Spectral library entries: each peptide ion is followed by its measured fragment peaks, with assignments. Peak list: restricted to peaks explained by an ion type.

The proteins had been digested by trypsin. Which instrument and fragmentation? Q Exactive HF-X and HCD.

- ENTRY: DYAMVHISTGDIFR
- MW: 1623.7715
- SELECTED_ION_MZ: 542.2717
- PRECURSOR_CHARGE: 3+
> 104.05  1 imm(M)
> 110.07  25 imm(H)
> 120.08  9 imm(F)
> 131.08  1 internal-TG-CO
> 136.08  20 imm(Y)
> 159.08  1 internal-TG
> 173.13  1 internal-IS-CO
> 175.09  4 internal-AM-CO
> 175.12  5 y1
> 201.13  1 internal-IS
> 203.09  7 internal-AM
> 207.11  1 internal-YA-CO
> 209.14  2 internal-VH-CO
> 223.16  7 internal-HI-CO
> 233.17  4 internal-IF-CO
> 235.11  1 internal-YA
> 237.14  7 internal-VH
> 251.11  100 a2
> 251.15  7 internal-HI
> 261.09  3 b2-H2O
> 261.16  2 internal-IF
> 279.10  14 b2
> 322.19  3 y2
> 350.14  3 b3
> 368.18  7 internal-MVH
> 435.28  9 y3
> 439.22  15 internal-AMVH
> 481.26  1 internal-MVHI
> 514.28  1 y9-H2O++
> 523.28  27 y9++
> 550.31  2 y4
> 572.82  7 y10++
> 607.33  7 y5
> 638.34  5 y11++
> 664.85  2 y12-H2O++
> 673.86  20 y12++
> 708.38  8 y6
> 795.41  40 y7
> 908.49  27 y8
> 1045.55  10 y9
> 1144.62  1 y10
Probability: 99%

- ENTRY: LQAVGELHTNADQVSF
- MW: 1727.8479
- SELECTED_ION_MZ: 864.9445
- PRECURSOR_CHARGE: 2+
> 101.07  20 imm(Q)
> 110.07  6 imm(H)
> 120.08  26 imm(F)
> 166.09  24 y1
> 214.16  8 a2
> 225.13  20 b2-NH3
> 228.14  11 internal-AVG
> 235.11  6 y2-H2O
> 242.15  100 b2
> 253.12  48 y2
> 286.14  6 internal-VGE
> 299.17  8 internal-QAV
> 313.19  72 b3
> 352.19  6 y3
> 384.27  11 a4
> 412.26  13 b4
> 625.32  8 b12++
> 680.35  6 b13-H2O++
> 680.84  9 b13-NH3++
> 689.35  19 b13++
> 848.46  6 b8
> 1018.47  6 y9
> 1114.52  6 y10-NH3
> 1134.59  10 b11
> 1249.63  18 b12
> 1317.61  13 y12
> 1377.69  23 b13
> 1416.68  5 y13
> 1476.75  9 b14
> 1487.73  11 y14
Probability: 99%